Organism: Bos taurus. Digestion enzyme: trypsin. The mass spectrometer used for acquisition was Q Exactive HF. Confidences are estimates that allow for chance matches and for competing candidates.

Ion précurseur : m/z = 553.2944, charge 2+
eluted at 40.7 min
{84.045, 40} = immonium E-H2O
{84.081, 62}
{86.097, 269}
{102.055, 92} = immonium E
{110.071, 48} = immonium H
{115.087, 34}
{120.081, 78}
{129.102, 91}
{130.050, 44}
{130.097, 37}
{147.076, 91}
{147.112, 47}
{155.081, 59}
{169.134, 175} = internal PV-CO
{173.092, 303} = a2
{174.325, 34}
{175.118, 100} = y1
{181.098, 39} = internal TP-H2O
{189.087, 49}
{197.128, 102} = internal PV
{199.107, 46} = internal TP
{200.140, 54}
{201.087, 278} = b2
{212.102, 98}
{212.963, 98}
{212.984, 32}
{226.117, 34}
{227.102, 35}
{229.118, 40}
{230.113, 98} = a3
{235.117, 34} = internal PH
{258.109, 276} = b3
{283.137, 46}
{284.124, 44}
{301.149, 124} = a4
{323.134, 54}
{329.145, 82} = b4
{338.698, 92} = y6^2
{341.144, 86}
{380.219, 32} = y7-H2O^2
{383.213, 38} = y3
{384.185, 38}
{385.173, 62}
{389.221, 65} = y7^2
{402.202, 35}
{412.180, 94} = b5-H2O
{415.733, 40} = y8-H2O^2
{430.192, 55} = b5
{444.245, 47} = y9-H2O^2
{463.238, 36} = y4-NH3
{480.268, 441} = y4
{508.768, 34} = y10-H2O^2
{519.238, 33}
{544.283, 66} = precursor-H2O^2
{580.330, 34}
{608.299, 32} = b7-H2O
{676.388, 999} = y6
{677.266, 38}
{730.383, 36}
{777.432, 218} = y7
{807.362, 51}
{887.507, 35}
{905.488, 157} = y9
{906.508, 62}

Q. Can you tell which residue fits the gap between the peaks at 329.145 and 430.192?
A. The gap equals 101.047 and corresponds to threonine (T), which has a residue mass of 101.048.

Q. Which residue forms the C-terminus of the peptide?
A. Residue: arginine (R).

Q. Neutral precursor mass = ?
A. 1104.574 Da, which is the difference m/z − 1.00728 multiplied by 2.

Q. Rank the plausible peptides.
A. AEGATPVPHAR
Estimated confidence: highly likely
Also possible: none

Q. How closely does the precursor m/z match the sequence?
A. The theoretical value, m/z 553.2911, yields a relative error of +6.0 ppm.

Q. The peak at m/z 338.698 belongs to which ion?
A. m/z 338.698: y6^2, the last 6 residues (PVPHAR), charge 2+.

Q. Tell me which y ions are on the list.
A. y1, y3, y4, y6, y7 and y9.

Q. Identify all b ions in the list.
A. b2, b3, b4 and b5.